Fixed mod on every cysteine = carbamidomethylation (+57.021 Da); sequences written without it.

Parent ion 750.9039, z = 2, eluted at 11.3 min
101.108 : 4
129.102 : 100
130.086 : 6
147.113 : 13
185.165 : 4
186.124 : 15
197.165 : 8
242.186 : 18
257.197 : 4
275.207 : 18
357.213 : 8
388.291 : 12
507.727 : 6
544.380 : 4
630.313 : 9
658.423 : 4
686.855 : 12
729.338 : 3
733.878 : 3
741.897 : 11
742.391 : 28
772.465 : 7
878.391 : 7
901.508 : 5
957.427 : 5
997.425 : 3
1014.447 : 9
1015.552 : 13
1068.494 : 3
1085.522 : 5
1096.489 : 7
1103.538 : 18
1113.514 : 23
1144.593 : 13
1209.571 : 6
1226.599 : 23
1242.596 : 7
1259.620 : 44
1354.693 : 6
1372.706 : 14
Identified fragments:
  129.10 y1-H2O+
  1259.62 y11+
  742.39 parent-NH3++
  1226.60 b11+
  1113.51 b10+
  275.21 y2+
  242.19 b2+
  1372.71 y12+
  1015.55 y9+
  1144.59 y10+
  147.11 y1+
  686.86 y12++
  388.29 y3+
  741.90 parent-H2O++
  630.31 y11++
  1014.45 b9+
  357.21 b3+
  1096.49 b10-NH3+
  772.47 y7+
  1242.60 y11-NH3+
  1209.57 b11-NH3+
  1354.69 b12+
  507.73 b9++
  130.09 y1-NH3+
  901.51 y8+
  1085.52 a10+
  957.43 b8+
  101.11 a1+
  257.20 y2-H2O+
  658.42 y6+
  544.38 y5+
  997.43 b9-NH3+
  729.34 b6+
Best hit: KIDENENNGVLKK [99%]
Mods: none
Calculated monoisotopic mass: 1499.7944 Da
Mass error: -0.7 ppm
Cleavages seen: 12 of 12
From protein: DDB1- and CUL4-associated factor 8 (DCAF8, Q5TAQ9)
Protein's organism: Homo sapiens
Measured neutral mass: 1499.793 Da
Order not fixed by the main ion series: none

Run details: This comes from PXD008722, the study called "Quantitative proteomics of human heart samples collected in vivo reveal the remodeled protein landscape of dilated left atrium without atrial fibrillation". Material from Homo sapiens was analysed. Deep label-free proteomics of cardiac biopsies taken during mitral valve surgery from patients with mitral valve regurgitation and dilated left atrium but no atrial fibrillation, comparing right atrium, left atrium and left ventricle. These runs cover only right atrial biopsies from three individuals, each pre-fractionated into 12 high-pH fractions. Peptides were generated by digestion with trypsin. Fragmentation: HCD; instrument: Q Exactive.